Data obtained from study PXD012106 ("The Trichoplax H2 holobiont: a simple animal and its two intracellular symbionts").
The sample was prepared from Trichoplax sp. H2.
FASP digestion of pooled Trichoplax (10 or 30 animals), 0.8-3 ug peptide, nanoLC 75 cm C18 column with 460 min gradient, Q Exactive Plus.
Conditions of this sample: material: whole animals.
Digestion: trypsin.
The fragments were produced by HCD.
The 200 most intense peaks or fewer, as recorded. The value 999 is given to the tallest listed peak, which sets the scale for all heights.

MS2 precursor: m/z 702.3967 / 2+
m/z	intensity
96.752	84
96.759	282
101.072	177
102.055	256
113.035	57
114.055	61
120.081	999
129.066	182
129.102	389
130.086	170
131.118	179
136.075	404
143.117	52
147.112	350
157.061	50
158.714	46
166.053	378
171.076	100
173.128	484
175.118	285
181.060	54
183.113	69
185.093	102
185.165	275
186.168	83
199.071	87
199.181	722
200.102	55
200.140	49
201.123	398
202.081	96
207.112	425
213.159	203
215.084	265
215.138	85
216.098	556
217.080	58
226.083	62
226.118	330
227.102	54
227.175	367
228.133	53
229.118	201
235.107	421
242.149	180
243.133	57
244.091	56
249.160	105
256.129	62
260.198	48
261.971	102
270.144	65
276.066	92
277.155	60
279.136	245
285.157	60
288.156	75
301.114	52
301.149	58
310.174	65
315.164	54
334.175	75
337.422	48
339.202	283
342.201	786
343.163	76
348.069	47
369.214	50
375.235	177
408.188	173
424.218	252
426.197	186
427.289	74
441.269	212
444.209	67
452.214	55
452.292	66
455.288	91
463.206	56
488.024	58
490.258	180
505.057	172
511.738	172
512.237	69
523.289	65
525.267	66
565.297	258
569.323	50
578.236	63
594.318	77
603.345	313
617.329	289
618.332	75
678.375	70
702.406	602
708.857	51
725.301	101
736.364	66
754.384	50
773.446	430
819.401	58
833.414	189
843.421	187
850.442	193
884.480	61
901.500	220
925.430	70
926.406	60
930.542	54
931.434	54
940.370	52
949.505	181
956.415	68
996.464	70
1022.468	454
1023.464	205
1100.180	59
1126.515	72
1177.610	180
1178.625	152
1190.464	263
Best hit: ILDLVQQAVNYK [0.99]
Chemical formula: C64H106N16O19 | Calculated mass: 1402.7820 Da | Precursor error: -2.3 ppm | Explained intensity: 24% | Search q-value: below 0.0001 | Precursor neutral mass: 1402.779 Da | Residues the ladder does not order: none
Assignments: 147.112 (y1+), 310.174 (y2+), 424.218 (y3+), 523.289 (y4+), 594.318 (y5+), 850.442 (y7+), 949.505 (y8+), 1177.610 (y10+), 227.175 (b2+), 342.201 (b3+), 455.288 (b4+), 129.102 (y1-H2O+), 130.086 (y1-NH3+), 833.414 (y7-NH3+), 199.181 (a2+), 427.289 (a4+), 285.157 (int AVN), 441.269 (int LDLV), 101.072 (Q immonium), 136.075 (Y immonium)